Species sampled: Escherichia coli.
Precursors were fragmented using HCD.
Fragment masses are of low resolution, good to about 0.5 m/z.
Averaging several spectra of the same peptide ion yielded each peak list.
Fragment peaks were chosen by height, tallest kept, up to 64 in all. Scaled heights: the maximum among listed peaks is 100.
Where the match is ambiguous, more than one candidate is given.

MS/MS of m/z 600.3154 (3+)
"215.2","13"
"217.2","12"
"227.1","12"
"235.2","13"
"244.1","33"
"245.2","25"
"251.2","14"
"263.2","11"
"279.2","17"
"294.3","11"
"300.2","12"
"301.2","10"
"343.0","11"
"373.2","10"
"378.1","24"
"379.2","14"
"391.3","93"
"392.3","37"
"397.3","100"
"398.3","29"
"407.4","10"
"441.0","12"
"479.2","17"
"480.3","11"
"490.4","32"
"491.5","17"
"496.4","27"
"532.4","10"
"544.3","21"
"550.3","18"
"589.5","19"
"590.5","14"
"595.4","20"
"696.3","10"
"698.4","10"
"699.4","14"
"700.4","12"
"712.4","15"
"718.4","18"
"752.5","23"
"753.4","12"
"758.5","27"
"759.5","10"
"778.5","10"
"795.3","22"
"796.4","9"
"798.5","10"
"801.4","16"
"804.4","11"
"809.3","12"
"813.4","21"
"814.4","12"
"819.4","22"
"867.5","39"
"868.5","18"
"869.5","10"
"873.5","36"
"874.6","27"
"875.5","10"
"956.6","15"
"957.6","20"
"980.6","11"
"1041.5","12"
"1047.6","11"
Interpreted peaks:
y2 +FK	294.3
y3 +P	391.3
y4 +V	490.4
y5 +V	589.5
y6 +Y	752.5
y7 +D	867.5
y14 2+	778.5
b2 +DQ	244.1
b4 2+ +GK	215.2
b7 +DPA	712.4
b8 +T	813.4
b8 2+	407.4
b10 +L[Label:13C(6)]D	1047.6
b2-NH3	227.1
b5 or y9 2+	544.3
b8 isotope	814.4
y7 isotope	868.5
Leading candidate: DQGKDPATL[Label:13C(6)]DYVVPFK, confident, 99%
Mods: a heavy SILAC label on L9
Formula: C76[13C]6H125N19O26
Theoretical neutral mass: 1797.9244 Da
Explained intensity: 32%
Cleavages seen: 10 of 15
Protein: Glucose-6-phosphate isomerase (pgi, P0A6T1)
Order not fixed by the main ion series: D1-Q2, G3-K4, D5-A7, F15-K16